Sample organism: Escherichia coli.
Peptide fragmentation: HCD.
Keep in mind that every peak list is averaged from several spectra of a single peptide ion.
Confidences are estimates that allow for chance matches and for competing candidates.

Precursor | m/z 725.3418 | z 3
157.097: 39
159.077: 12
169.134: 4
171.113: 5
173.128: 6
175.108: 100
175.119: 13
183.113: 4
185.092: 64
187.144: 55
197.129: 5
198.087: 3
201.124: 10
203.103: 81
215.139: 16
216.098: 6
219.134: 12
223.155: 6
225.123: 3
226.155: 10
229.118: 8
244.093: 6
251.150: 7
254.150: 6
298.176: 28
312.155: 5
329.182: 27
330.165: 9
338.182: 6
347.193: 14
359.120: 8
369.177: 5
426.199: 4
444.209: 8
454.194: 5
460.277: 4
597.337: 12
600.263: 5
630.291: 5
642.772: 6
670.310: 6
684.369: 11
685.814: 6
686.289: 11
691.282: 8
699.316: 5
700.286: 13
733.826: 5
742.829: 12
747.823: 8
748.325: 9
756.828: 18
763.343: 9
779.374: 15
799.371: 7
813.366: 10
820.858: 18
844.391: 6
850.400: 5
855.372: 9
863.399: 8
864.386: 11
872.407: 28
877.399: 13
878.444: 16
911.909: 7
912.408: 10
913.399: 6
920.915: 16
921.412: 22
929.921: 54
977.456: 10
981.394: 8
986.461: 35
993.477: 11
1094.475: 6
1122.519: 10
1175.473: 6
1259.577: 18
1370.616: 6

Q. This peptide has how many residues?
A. A total of 20 residues.

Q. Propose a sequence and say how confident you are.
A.
  TTLN(deam)GEGLQHEDGHSHIQSL (0.99)

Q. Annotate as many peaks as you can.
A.
a2 175.108
b2 203.103
b2-H2O 185.092
internal TL-CO 187.144
y17^2+ 929.921
y18^2+ 986.461
y16^2+ 872.407
b3-H2O 298.176
y3-H2O 329.182
y17-NH3^2+ 921.412
y11 1259.577
internal TL 215.139
y8 878.444
y17-H2O^2+ 920.915
y14^2+ 779.374
y3 347.193
y2 219.134
y5 597.337
y6 684.369
y9 993.477
y18-H2O^2+ 977.456
y10 1122.519
y2-H2O 201.124
y3-NH3 330.165
y16-H2O^2+ 863.399
internal N(deam)GEG 359.120
internal LN(deam) 229.118
internal HI 251.150
y12-NH3^2+ 685.814
y12-NH3 1370.616
internal GEG 244.093
internal SHI 338.182
internal QS 216.098
internal HI-CO 223.155
y11^2+ 630.291
internal GL 171.113
internal TL-H2O 197.129
y4 460.277
internal QS-H2O 198.087

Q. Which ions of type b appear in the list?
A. b2.

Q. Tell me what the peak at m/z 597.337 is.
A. The annotation at m/z 597.337 is y5, which stands for the last 5 residues (HIQSL), charge 1+.

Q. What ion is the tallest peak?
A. m/z 175.108 is due to a2, that is, the first 2 residues (TT), charge 1+, minus CO.